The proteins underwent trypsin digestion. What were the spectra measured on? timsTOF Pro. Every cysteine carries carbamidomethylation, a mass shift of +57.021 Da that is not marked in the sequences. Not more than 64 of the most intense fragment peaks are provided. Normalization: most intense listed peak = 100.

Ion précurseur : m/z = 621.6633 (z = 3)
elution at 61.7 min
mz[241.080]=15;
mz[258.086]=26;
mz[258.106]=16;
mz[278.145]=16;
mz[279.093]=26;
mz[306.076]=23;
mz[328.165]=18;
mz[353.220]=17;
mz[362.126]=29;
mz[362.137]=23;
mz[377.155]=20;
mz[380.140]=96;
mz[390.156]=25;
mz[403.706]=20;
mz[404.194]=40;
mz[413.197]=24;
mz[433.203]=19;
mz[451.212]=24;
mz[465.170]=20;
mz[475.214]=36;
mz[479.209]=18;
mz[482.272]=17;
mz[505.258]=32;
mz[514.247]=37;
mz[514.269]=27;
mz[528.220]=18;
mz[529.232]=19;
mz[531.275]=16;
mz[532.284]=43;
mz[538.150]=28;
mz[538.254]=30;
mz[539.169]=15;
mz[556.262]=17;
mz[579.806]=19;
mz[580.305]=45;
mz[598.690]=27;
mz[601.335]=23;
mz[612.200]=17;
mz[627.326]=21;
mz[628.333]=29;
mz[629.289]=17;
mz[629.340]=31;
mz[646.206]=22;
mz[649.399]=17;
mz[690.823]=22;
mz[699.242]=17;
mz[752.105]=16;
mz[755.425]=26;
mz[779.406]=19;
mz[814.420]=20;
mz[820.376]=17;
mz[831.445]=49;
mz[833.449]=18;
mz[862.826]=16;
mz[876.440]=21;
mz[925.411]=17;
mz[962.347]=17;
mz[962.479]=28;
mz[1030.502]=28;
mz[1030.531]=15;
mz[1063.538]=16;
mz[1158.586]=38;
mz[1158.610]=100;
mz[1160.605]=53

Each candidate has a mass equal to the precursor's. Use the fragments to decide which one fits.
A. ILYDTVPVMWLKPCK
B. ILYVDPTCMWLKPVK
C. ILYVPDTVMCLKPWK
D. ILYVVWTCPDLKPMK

A, peptide ILYDTVPVMWLKPCK.

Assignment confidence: confident, 99%
Ion assignments:
- 328.17: internal-PVM
- 380.14: internal-YDT
- 404.19: y3
- 413.20: internal-DTVP
- 479.21: internal-YDTV
- 505.26: b4
- 531.28: y8++
- 532.28: y4
- 579.81: y9++
- 627.33: internal-PVMWL
- 628.33: y5-NH3
- 629.34: y10++
- 814.42: y6-NH3
- 831.45: y6
- 962.48: y7
- 1158.61: y9